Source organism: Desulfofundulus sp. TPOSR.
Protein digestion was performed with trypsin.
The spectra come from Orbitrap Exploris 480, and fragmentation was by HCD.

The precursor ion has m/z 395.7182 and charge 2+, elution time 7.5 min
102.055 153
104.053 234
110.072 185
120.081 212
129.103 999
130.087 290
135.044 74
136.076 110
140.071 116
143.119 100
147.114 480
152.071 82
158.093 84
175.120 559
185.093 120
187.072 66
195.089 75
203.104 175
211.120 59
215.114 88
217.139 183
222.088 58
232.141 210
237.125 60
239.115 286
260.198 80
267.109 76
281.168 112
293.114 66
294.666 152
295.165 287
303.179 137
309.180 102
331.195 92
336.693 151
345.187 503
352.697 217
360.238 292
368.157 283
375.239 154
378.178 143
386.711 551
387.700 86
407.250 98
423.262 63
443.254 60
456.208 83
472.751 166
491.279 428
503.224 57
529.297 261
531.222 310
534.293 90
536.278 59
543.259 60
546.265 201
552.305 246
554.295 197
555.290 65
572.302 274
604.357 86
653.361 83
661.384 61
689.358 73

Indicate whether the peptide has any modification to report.
No, none to report.

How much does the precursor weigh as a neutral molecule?
789.422 Da, obtained as 2 × (m/z − 1.00728).

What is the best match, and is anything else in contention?
EGIMKGR
P(correct): 0.99

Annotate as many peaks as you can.
175.12 y1; 232.14 y2; 360.24 y3; 491.28 y4; 604.36 y5; 661.38 y6; 331.20 y6(2+); 187.07 b2; 158.09 y1-NH3; 215.11 y2-NH3; 102.06 a1; 386.71 p-H2O(2+); 104.05 imm. M

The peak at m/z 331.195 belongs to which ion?
That peak, m/z 331.195, is y6(2+): the last 6 residues (GIMKGR), charge 2+.

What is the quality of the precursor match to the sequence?
The computed m/z is 395.7156; the error is therefore +6.5 ppm.

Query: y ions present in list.
y1, y2, y3, y4, y5 and y6.

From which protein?
DUF4430 domain-containing protein (GFC01_06520, A0A6N7IPI9, Desulfofundulus thermobenzoicus), residues 916 to 922.